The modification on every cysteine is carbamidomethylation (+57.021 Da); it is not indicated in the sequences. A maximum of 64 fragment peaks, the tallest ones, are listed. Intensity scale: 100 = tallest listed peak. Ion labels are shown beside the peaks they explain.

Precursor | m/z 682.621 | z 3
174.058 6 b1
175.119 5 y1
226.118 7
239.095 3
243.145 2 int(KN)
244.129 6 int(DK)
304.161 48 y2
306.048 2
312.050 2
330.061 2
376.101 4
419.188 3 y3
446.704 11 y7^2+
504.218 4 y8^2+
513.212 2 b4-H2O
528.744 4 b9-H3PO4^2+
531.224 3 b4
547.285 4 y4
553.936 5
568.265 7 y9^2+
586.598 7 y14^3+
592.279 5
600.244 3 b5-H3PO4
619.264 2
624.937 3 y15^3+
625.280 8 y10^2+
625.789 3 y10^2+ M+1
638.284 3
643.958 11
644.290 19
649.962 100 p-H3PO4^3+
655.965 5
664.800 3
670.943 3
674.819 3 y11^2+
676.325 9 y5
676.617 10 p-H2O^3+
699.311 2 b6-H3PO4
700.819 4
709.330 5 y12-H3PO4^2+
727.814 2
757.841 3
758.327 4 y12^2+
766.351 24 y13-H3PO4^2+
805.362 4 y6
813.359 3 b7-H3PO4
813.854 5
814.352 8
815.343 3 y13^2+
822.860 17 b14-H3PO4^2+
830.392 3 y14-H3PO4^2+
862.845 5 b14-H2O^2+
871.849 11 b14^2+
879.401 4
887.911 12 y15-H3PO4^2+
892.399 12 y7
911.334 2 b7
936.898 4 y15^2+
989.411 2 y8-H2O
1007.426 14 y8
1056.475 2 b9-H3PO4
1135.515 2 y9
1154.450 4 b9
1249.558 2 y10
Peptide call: [Acetyl]-MDKNS[Phospho]VNKDSEEKDER, high
Mods: acetylation on the N-terminus and phosphorylation on S5 | Elemental formula: C77H129N24O37PS | Calculated monoisotopic mass: 2044.8409 Da | Residues whose order the peaks leave open: none

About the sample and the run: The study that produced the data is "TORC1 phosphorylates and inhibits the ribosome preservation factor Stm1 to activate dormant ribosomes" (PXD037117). Species in the dataset: Saccharomyces cerevisiae and Homo sapiens. Sample conditions: extract: phosphopeptides (Fe(III)-IMAC enrichment). Analysis was carried out on Orbitrap Fusion Lumos.